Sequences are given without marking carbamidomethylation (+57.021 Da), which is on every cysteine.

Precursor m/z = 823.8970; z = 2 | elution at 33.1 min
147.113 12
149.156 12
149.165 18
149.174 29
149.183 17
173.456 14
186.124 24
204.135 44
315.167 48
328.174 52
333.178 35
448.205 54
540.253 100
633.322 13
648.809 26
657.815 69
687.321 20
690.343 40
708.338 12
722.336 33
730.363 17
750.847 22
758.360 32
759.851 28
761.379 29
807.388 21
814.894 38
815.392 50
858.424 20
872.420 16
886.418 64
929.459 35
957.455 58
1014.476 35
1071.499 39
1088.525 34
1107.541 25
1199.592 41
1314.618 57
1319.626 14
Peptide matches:
1) GGGRPDFAQAGGKDEGK (0.99)
Theoretical neutral mass: 1645.7808 Da | Matched intensity: 86% | Cleavages seen: 12 of 16 | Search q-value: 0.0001 | Protein: Alanine--tRNA ligase (alaS, Q8RFJ8) | Species: Fusobacterium nucleatum | Measured neutral mass: 1645.779 Da | Residues the ladder does not order: G1-R4, P5-D6
Matched peaks: y1 (147.113) | y2 (204.135) | y3 (333.178) | y4 (448.205) | y6 (633.322) | y7 (690.343) | y8 (761.379) | y11 (1107.541) | y13 (1319.626) | b4 (328.174) | b6 (540.253) | b7 (687.321) | b8 (758.360) | b9 (886.418) | b10 (957.455) | b11 (1014.476) | b12 (1071.499) | b13 (1199.592) | b14 (1314.618) | b14^2 (657.815) | b15^2 (722.336) | b16^2 (750.847) | y2-H2O (186.124) | y3-H2O (315.167) | y9-NH3 (872.420) | b14-H2O^2 (648.809) | a8 (730.363) | a9 (858.424) | a10 (929.459) | parent-H2O^2 (814.894) | parent-NH3^2 (815.392)

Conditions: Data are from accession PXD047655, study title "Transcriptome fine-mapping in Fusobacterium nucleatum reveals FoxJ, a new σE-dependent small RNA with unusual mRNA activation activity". The origin of the sample is Fusobacterium nucleatum subsp. nucleatum ATCC 23726. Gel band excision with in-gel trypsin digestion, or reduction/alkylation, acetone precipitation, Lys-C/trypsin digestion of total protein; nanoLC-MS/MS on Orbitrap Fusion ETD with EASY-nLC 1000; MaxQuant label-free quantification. Enzyme used for proteolysis: trypsin. Instrument: Orbitrap Fusion; fragmentation: HCD.